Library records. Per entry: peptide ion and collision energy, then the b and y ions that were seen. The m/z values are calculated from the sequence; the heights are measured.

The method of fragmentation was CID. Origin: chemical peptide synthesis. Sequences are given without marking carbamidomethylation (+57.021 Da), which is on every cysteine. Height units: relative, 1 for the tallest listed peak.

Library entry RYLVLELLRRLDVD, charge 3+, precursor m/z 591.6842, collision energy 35
(433.256, 0.083) b3+
(444.271, 0.083) b7++
(500.301, 1.000) y8++
(500.813, 0.500) b8++
(532.324, 0.333) b4+
(564.822, 0.167) y9++
(578.864, 0.167) b9++
(617.325, 0.083) y5+
(645.408, 0.250) b5+
(656.914, 0.083) b10++
(727.440, 0.333) y12++
(774.451, 0.833) b6+
(808.972, 0.583) y13++
(887.535, 0.083) b7+

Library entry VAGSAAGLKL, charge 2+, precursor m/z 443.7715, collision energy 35
(132.102, 0.030) y1+
(171.113, 0.270) b2+
(228.134, 0.030) b3+
(260.197, 0.280) y2+
(315.166, 0.040) b4+
(358.719, 0.030) y8++
(373.281, 0.020) y3+
(378.224, 0.150) b9++
(386.203, 0.060) b5+
(394.237, 0.020) y9++
(430.302, 0.140) y4+
(457.241, 0.070) b6+
(501.340, 0.180) y5+
(514.262, 0.010) b7+
(572.377, 0.130) y6+
(627.346, 0.340) b8+
(659.409, 0.060) y7+
(716.430, 1.000) y8+
(755.441, 0.240) b9+
(787.467, 0.240) y9+

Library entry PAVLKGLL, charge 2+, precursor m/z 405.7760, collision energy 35
(132.102, 0.050) y1+
(169.097, 0.510) b2+
(245.186, 0.020) y2+
(268.166, 0.230) b3+
(302.207, 0.030) y3+
(340.229, 0.210) b7++
(381.250, 0.160) b4+
(430.302, 0.150) y4+
(509.345, 0.070) b5+
(543.386, 0.450) y5+
(566.366, 0.040) b6+
(642.455, 1.000) y6+
(679.450, 0.170) b7+
(713.492, 0.360) y7+

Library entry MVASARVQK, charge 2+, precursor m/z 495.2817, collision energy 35
(147.113, 0.031) y1+
(231.116, 0.312) b2+
(275.171, 0.047) y2+
(301.193, 0.016) y5++
(302.153, 0.125) b3+
(308.665, 0.016) b6++
(358.200, 0.078) b7++
(374.240, 0.172) y3+
(380.227, 0.641) y7++
(389.185, 0.031) b4+
(429.761, 0.250) y8++
(460.222, 0.094) b5+
(530.341, 0.047) y4+
(601.378, 0.141) y5+
(616.324, 0.125) b6+
(688.410, 0.359) y6+
(715.392, 0.062) b7+
(759.447, 1.000) y7+
(843.451, 0.250) b8+
(858.516, 0.078) y8+

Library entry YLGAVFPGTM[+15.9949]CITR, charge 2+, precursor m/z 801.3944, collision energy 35
(277.155, 0.020) b2+
(334.176, 0.030) b3+
(405.213, 0.060) b4+
(476.223, 0.150) y8++
(504.282, 0.150) b5+
(549.281, 0.070) y4+
(634.810, 0.010) y11++
(651.350, 0.360) b6+
(696.317, 0.030) y5+
(719.863, 0.010) y13++
(748.403, 0.030) b7+
(854.386, 0.060) y7+
(906.472, 0.010) b9+
(951.439, 1.000) y8+
(1053.507, 0.010) b10+
(1098.507, 0.680) y9+
(1197.575, 0.140) y10+
(1268.613, 0.020) y11+
(1325.634, 0.020) y12+
(1326.622, 0.020) b12+
(1427.670, 0.020) b13+